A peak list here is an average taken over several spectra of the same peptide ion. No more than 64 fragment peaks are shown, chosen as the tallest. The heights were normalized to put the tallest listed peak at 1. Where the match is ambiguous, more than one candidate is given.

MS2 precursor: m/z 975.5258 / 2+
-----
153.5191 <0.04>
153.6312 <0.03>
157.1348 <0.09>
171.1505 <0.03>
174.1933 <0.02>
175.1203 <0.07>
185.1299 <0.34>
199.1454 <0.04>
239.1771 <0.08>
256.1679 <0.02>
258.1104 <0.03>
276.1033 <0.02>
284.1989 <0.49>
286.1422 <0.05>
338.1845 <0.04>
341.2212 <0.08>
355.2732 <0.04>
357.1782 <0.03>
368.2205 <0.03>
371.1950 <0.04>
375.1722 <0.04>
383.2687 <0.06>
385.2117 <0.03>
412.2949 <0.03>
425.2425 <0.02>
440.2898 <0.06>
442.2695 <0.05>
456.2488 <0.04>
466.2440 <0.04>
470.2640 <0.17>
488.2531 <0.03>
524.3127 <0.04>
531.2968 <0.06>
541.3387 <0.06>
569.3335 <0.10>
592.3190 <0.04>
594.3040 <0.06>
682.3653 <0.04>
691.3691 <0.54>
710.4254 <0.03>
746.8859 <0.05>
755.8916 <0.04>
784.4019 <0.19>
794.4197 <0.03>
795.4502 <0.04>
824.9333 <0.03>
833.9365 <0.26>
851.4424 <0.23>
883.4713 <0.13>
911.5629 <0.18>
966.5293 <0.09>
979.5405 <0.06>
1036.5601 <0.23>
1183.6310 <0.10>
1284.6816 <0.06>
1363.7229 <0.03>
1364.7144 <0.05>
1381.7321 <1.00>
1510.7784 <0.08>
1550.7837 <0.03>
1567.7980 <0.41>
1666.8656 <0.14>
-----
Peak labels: a2 (157.1348), internal VV-CO (171.1505), y1 (175.1203), b2 (185.1299), internal VV (199.1454), internal VVG (256.1679), b3 (284.1989), internal VGE (286.1422), y2 (338.1845), a4 (355.2732), b4 (383.2687), internal VVGE (385.2117), a5 (412.2949), b5 (440.2898), y3 (466.2440), internal PTFGK (531.2968), a6 (541.3387), b6 (569.3335), y10 2+ (592.3190), y4 (594.3040), y12-H2O 2+ (682.3653), y12 2+ (691.3691), y13-H2O 2+ (746.8859), y13 2+ (755.8916), y14 2+ (784.4019), y6 (794.4197), y15-H2O 2+ (824.9333), y15 2+ (833.9365), y7 (851.4424), y16 2+ (883.4713), prec-H2O 2+ (966.5293), y8 (979.5405), y9 (1036.5601), y10 (1183.6310), y11 (1284.6816), y12-H2O (1363.7229), y12-NH3 (1364.7144), y12 (1381.7321), y13 (1510.7784), y14-NH3 (1550.7837), y14 (1567.7980), y15 (1666.8656)
Interpretation: ALVVGEPTFGKGTVQQYR - 0.99
Mods: none | Elemental formula: C88H140N24O26 | Intensity explained: 84% | Bond coverage: 15 of 17 | Protein: Tail-specific protease (prc, P23865) | Position in protein: 467-484

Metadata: The sample under study is from Escherichia coli. Fragmentation method: HCD.